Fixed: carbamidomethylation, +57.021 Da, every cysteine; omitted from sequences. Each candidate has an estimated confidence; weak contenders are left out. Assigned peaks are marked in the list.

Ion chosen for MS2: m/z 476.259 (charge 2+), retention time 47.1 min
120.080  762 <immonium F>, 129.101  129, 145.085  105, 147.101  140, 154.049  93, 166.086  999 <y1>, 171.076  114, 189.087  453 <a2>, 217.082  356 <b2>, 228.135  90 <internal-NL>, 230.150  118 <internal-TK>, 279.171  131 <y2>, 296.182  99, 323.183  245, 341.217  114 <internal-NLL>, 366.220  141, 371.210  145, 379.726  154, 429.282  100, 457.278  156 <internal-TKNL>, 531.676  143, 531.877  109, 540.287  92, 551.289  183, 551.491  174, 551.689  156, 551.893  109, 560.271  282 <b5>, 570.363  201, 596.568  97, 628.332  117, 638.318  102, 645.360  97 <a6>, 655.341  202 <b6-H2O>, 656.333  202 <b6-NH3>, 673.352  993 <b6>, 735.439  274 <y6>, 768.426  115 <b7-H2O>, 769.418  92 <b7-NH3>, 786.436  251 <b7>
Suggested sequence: SETKNLLF [0.95]
Elemental formula: C43H70N10O14
Monoisotopic mass: 950.5073 Da
Bonds covered: 4 of 7
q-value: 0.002
Organism: Homo sapiens
Measured neutral mass: 950.503 Da

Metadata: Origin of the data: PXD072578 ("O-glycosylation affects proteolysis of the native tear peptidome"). Sample origin: Homo sapiens. Experimental condition: material: tear fluid; extract: endogenous peptides (10 kDa filtrate). Enzyme: none (no digestion step). Acquisition: HCD on Orbitrap Eclipse.